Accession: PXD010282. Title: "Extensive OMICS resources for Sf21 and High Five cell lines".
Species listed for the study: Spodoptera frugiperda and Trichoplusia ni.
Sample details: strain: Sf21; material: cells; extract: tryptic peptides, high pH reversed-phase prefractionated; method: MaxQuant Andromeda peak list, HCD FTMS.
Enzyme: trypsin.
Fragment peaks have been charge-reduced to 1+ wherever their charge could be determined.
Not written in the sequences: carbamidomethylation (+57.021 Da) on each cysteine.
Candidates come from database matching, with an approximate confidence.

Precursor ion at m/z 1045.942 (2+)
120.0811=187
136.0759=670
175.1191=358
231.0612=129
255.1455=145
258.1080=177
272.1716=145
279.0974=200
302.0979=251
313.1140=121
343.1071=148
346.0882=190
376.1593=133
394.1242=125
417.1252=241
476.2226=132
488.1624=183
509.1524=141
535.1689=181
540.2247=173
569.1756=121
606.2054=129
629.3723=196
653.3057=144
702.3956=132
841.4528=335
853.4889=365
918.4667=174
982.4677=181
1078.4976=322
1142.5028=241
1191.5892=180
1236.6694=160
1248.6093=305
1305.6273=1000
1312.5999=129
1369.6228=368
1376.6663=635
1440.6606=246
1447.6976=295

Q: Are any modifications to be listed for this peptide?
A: Yes, this peptide carries oxidation on M16 and dioxidation on W17.

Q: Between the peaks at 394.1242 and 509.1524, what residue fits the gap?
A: The observed gap, 115.0282, agrees with the residue mass of aspartate (D), 115.0269.

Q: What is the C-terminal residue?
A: Arginine, R.

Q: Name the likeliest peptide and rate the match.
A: YDDDAAAGGLCSELIM[+15.9949]W[+31.9898]R (highly likely)

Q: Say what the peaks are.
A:
1305.6273  y(11)-CH4SO
136.0759  immonium Y
1376.6663  y(12)-CH4SO
1369.6228  y(11)
175.1191  y(1)
1078.4976  y(8)-CH4SO
1248.6093  y(10)-CH4SO
1447.6976  y(13)-CH4SO
302.0979  int. DDA
1440.6606  y(12)
417.1252  int. DDDA
1142.5028  y(8)
279.0974  b(2)
346.0882  int. DDD
982.4677  y(7)
1191.5892  y(9)-CH4SO
258.1080  int. DAA
918.4667  y(7)-CH4SO
540.2247  y(3)
653.3057  y(4)
509.1524  b(4)
376.1593  y(2)-NH3
476.2226  y(3)-CH4SO
702.3956  y(5)-CH4SO
1312.5999  y(10)
394.1242  b(3)

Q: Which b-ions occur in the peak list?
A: b2, b3 and b4.

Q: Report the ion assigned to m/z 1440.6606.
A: The peak at m/z 1440.6606 is the ion y(12), which here means the last 12 residues (AGGLCSELIMWR), charge 1+.

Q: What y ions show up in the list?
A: y1, y3, y4, y7, y8, y10, y11 and y12.